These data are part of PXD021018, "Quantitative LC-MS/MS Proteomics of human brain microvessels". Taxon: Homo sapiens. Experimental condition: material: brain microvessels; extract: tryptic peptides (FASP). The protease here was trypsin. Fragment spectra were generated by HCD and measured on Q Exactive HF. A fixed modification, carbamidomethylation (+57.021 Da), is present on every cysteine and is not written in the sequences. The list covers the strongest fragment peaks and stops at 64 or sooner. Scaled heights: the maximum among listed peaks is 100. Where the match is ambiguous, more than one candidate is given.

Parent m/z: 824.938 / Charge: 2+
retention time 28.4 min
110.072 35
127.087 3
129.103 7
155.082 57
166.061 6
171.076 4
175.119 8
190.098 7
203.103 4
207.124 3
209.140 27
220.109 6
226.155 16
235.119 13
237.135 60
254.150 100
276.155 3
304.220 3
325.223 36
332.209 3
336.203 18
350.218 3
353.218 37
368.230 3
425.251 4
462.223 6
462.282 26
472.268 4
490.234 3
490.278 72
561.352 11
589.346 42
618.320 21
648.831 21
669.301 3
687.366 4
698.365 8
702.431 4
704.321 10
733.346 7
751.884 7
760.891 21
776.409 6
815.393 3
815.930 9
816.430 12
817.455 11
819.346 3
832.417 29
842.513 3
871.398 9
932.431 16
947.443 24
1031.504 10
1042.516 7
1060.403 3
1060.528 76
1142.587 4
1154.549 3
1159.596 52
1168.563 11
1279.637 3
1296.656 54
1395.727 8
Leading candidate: PGVVHVIDVDRGEEK
Assignment confidence: 99%
Elemental formula: C71H117N21O24 | Matched intensity: 85% | Bond coverage: 13 of 14 | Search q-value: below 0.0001 | Source protein: Aquaporin-4 (AQP4, P55087) | Observed mass: 1647.861 Da | Order taken from the database: G12-E13
Fragment ions: H immonium at 110.07, a2 at 127.09, y1-H2O at 129.10, b2 at 155.08, int VH-CO at 209.14, a3 at 226.16, int VH at 237.14, b3 at 254.15, y2 at 276.16, a4 at 325.22, int VVH at 336.20, int HVI at 350.22, b4 at 353.22, y4 at 462.22, a5 at 462.28, b5-H2O at 472.27, b5 at 490.28, a6 at 561.35, b6 at 589.35, y5 at 618.32, y11^2+ at 648.83, b13^2+ at 687.37, y12^2+ at 698.37, b7 at 702.43, y6 at 733.35, b14^2+ at 751.88, y14^2+ at 776.41, y7-NH3 at 815.39, prec-H2O^2+ at 815.93, prec-NH3^2+ at 816.43, b8 at 817.46, y7 at 832.42, y8 at 947.44, y9-H2O at 1042.52, y9 at 1060.53, y10 at 1159.60, y11-NH3 at 1279.64, y11 at 1296.66, y12 at 1395.73